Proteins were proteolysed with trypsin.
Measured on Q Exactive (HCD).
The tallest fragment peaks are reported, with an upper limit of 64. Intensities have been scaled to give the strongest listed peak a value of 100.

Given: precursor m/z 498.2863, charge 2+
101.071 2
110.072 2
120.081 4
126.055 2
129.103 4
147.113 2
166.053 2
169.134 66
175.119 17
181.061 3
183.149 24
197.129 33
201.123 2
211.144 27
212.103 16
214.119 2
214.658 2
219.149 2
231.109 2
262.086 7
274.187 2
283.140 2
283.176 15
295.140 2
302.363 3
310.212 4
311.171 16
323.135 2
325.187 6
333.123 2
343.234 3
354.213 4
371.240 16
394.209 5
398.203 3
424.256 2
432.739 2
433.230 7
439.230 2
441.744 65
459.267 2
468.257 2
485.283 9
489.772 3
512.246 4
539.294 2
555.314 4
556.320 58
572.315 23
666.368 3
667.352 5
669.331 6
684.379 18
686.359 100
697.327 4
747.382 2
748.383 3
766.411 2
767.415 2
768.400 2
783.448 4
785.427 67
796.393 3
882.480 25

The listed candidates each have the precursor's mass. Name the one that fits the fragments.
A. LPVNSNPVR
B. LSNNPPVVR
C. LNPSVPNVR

A, peptide LPVNSNPVR. Matching b and y ions: 12 for A, 5 for B and 6 for C.

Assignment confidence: 99%
Assigned peaks: y1 175.12 | y2 274.19 | y3 371.24 | y4 485.28 | y5 572.32 | y6 686.36 | y7 785.43 | y8 882.48 | y8++ 441.74 | b2 211.14 | b3 310.21 | b4 424.26 | y3-NH3 354.21 | y4-NH3 468.26 | y6-NH3 669.33 | y7-H2O 767.42 | y7-NH3 768.40 | y8-H2O++ 432.74 | y8-NH3++ 433.23 | a2 183.15 | precursor-NH3++ 489.77 | int PV-CO 169.13 | int PV 197.13 | int NP 212.10 | int VN 214.12 | int PVN 311.17 | int PVNS 398.20 | int PVNSN 512.25